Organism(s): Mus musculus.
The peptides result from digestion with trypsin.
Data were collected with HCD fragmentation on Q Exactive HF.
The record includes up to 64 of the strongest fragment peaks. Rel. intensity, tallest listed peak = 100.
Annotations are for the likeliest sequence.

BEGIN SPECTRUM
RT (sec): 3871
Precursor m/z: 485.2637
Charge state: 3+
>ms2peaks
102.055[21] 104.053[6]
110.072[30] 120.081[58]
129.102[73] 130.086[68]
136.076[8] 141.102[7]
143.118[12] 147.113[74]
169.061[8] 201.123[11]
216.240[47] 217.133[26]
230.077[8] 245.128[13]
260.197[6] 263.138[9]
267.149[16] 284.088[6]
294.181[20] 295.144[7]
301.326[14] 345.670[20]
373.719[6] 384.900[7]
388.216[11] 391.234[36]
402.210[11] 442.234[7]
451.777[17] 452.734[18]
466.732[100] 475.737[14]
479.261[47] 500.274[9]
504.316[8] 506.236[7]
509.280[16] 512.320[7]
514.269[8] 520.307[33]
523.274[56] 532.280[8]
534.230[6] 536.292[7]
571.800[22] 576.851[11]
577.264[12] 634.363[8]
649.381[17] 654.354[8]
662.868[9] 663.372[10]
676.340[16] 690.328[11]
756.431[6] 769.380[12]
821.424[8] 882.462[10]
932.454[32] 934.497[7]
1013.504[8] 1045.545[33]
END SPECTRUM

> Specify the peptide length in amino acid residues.
Residues: 12.

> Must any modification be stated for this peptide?
Nope.

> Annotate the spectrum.
147.113 y1, 294.181 y2, 391.234 y3, 504.316 y4, 373.719 y6++, 451.777 y7++, 520.307 y8++, 576.851 y9++, 384.900 y9+++, 634.363 y10++, 662.868 y11++, 821.424 b7, 475.737 b8++, 532.280 b9++, 129.102 y1-H2O, 130.086 y1-NH3, 654.354 y11-NH3++, 169.061 b2-H2O, 284.088 b3-H2O, 534.230 b5-H2O, 690.328 b6-H2O, 345.670 b6-H2O++, 402.210 b7-H2O++, 932.454 b8-H2O, 466.732 b8-H2O++, 1045.545 b9-H2O, 523.274 b9-H2O++, 571.800 b10-H2O++, 102.055 a1, 479.261 precursor-H2O+++, 217.133 PF-CO internal, 245.128 PF internal, 512.320 RIEI internal, 536.292 HRIE internal, 110.072 Imm-H, 120.081 Imm-F, 663.372 y11++ M+1

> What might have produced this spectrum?
EGDLHRIEIPFK (99%)